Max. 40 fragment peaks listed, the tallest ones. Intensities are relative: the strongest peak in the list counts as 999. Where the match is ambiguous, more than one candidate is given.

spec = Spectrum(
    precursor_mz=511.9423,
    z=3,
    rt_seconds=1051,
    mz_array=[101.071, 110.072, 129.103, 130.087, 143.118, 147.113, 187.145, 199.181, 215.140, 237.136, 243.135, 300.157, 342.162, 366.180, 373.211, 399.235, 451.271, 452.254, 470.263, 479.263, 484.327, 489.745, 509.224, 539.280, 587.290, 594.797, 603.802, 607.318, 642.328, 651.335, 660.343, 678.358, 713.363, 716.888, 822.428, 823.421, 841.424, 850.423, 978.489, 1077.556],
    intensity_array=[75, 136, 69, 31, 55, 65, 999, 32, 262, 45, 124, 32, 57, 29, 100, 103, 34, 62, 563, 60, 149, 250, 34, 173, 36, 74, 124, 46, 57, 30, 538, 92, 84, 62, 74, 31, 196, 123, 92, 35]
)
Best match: TLLEVHYAHPPEK - confident, 99%
Mods: none | Monoisotopic mass: 1532.7987 Da | Error: +4.1 ppm | Bonds covered: 11 of 12 | Protein: C-di-GMP-binding flagellar brake protein YcgR, contains PilZNR and PilZ domains (SAMN02745219_01566, A0A1M6FVL4) | Protein positions: 103-115 | Measured neutral mass: 1532.805 Da | Order not fixed by the main ion series: P11-E12
Peak assignments: 110.07: Imm-H, 129.10: y1-H2O, 130.09: y1-NH3, 147.11: y1, 187.15: a2, 215.14: b2, 237.14: int VH, 243.14: int LE, 366.18: int EVH, 373.21: y3, 452.25: y4-H2O, 470.26: y4, 479.26: int LEVH, 489.75: y8++, 509.22: int HYAH, 539.28: y9++, 594.80: y10-H2O++, 603.80: y10++, 607.32: y5, 651.34: y11-H2O++, 660.34: y11++, 678.36: y6, 716.89: y12++, 823.42: y7-H2O, 841.42: y7, 978.49: y8, 1077.56: y9

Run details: Material from Desulfofundulus sp. TPOSR was analysed. Sample details: strain: TPOSR (DSM 110707); genome: GCF_011393055.1; material: cells; treatment: lactate (20 mM) as electron donor; time: mid-exponential phase. Protein cleavage by trypsin. Instrument used: Orbitrap Exploris 480. Fragmentation used: HCD.